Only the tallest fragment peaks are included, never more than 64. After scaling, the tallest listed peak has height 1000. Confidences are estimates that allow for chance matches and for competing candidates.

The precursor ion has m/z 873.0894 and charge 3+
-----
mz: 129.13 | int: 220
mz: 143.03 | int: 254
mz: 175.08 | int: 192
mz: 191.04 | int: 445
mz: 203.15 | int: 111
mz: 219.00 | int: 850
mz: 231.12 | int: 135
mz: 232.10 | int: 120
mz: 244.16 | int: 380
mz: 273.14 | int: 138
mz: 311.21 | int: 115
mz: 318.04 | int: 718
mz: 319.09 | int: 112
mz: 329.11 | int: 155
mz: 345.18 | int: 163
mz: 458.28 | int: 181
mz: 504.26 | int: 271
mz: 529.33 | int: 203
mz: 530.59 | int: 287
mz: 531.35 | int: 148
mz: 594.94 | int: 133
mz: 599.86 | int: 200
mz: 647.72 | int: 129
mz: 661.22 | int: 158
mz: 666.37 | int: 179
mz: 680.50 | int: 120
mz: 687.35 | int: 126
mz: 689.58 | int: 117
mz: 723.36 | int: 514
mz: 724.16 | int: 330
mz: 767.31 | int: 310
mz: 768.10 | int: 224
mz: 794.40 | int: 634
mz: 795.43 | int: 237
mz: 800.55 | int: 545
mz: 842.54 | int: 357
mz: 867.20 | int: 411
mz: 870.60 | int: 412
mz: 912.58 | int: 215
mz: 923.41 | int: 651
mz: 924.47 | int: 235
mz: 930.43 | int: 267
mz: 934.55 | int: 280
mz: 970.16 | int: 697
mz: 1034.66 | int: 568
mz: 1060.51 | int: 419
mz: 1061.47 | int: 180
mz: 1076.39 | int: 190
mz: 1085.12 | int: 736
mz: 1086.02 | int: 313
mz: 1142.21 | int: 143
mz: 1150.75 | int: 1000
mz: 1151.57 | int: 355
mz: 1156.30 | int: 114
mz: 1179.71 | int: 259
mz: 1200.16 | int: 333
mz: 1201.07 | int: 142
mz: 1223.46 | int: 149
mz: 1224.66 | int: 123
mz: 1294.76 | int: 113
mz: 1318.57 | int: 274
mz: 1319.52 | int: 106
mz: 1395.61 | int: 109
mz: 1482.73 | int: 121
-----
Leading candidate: SMVMTEAQKESTAYHEAGHAIIGR
Posterior probability: 99%
Elemental formula: C110H177N33O37S2; Measured neutral mass: 2616.246 Da; Residues the ladder does not order: S1-M2, K9-E10
Annotated peaks: 175.08 (y1), 191.04 (a2), 219.00 (b2), 232.10 (y2), 318.04 (b3), 345.18 (y3), 458.28 (y4), 529.33 (y5), 647.72 (y12²⁺), 661.22 (b6-H2O), 666.37 (y6), 723.36 (y7), 767.31 (y21³⁺), 794.40 (y8), 795.43 (y8 M+1), 800.55 (y22³⁺), 867.20 (p-H2O³⁺), 870.60 (y16²⁺), 912.58 (b16²⁺), 923.41 (y9), 924.47 (y9 M+1), 934.55 (y17²⁺), 970.16 (y18²⁺), 1034.66 (y19²⁺), 1060.51 (y10), 1061.47 (y10 M+1), 1085.12 (y20²⁺), 1150.75 (y21²⁺), 1200.16 (y22²⁺), 1223.46 (y11), 1395.61 (y13), 1482.73 (y14)

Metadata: Protein digestion was performed with trypsin. Acquired on Orbitrap Fusion with HCD. MS2 resolution: low (0.5 m/z tolerance).